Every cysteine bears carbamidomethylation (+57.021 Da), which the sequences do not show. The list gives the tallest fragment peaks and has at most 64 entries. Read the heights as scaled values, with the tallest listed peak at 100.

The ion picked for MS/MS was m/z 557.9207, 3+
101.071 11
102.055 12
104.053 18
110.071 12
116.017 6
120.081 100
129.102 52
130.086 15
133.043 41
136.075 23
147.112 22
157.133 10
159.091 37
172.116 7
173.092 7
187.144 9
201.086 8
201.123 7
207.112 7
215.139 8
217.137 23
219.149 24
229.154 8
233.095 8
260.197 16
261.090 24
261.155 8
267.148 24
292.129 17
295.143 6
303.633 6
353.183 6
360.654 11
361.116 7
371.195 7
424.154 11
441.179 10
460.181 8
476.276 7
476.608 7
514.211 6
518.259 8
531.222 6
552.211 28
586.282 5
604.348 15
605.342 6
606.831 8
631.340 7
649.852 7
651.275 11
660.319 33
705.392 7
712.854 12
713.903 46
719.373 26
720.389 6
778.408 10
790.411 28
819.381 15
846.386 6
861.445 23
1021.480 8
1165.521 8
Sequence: MEYQVCAADMNVLK 99%
Mods: only the fixed ones
Chemical formula: C70H114N18O23S3
Observed mass: 1670.740 Da
Order not shown by the fragments: M1-E2, M10-V12
Explained peaks:
101.071 11 "Imm-Q"
102.055 12 "Imm-E"
104.053 18 "Imm-M"
110.071 12 "unknown"
116.017 6 "unknown"
120.081 100 "unknown"
129.102 52 "y1-H2O"
130.086 15 "y1-NH3"
133.043 41 "Imm-C(cam)"
136.075 23 "Imm-Y"
147.112 22 "y1"
157.133 10 "unknown"
159.091 37 "unknown"
172.116 7 "unknown"
173.092 7 "unknown"
187.144 9 "unknown"
201.086 8 "unknown"
201.123 7 "unknown"
207.112 7 "unknown"
215.139 8 "unknown"
217.137 23 "unknown"
219.149 24 "unknown"
229.154 8 "unknown"
233.095 8 "a2"
260.197 16 "y2"
261.090 24 "b2"
261.155 8 "unknown"
267.148 24 "unknown"
292.129 17 "unknown"
295.143 6 "unknown"
303.633 6 "unknown"
353.183 6 "unknown"
360.654 11 "unknown"
361.116 7 "int DMN"
371.195 7 "unknown"
424.154 11 "b3"
441.179 10 "unknown"
460.181 8 "unknown"
476.276 7 "unknown"
476.608 7 "unknown"
514.211 6 "unknown"
518.259 8 "unknown"
531.222 6 "unknown"
552.211 28 "b4"
586.282 5 "unknown"
604.348 15 "y5"
605.342 6 "unknown"
606.831 8 "unknown"
631.340 7 "unknown"
649.852 7 "unknown"
651.275 11 "b5"
660.319 33 "unknown"
705.392 7 "unknown"
712.854 12 "unknown"
713.903 46 "unknown"
719.373 26 "y6"
720.389 6 "unknown"
778.408 10 "unknown"
790.411 28 "y7"
819.381 15 "unknown"
846.386 6 "unknown"
861.445 23 "y8"
1021.480 8 "y9"
1165.521 8 "unknown"

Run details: Organism of origin: Homo sapiens. Digestion enzyme: trypsin. Acquired with HCD fragmentation.